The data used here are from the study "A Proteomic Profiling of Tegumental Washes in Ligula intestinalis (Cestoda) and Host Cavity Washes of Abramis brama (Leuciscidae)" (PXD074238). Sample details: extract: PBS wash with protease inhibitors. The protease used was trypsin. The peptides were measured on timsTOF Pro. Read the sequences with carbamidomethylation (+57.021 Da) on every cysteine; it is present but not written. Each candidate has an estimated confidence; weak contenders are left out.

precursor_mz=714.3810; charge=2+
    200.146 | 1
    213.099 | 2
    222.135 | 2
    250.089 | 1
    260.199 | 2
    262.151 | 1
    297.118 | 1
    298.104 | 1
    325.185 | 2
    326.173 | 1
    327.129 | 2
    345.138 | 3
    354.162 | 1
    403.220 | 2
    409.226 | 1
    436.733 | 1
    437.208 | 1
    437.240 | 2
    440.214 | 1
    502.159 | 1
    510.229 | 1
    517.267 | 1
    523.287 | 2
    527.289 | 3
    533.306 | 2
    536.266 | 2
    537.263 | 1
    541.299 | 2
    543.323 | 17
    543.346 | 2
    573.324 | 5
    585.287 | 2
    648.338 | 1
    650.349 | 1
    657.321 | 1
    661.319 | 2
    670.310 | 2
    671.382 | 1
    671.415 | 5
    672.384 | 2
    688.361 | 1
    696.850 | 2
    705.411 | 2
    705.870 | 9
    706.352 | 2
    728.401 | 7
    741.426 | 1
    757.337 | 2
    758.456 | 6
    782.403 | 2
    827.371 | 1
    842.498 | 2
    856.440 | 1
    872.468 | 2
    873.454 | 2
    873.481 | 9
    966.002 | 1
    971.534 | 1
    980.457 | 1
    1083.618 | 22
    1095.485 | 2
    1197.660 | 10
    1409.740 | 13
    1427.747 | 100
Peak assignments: 325.185: int. NPI, 326.173: int. PID, 327.129: b3-H2O, 345.138: b3, 437.240: y8++, 440.214: int. NPID, 533.306: y10-H2O++, 537.263: b5-H2O, 541.299: int. PIDSK, 543.323: y5, 670.310: b6, 671.415: y6, 705.870: parent-NH3++, 741.426: y7-NH3, 757.337: b7, 758.456: y7, 856.440: y8-NH3, 873.481: y8, 1083.618: y10, 1197.660: y11, 1427.747: parent
Leading candidate: ETNPIDSKPGTIR
Probability correct: 99%
PTMs: none
Formula: C60H102N18O22
Calculated monoisotopic mass: 1426.7416 Da
Precursor mass error: +4.1 ppm
Intensity explained: 70%
Observed mass: 1426.747 Da
Residues whose order the peaks leave open: E1-T2, P4-I5, P9-R13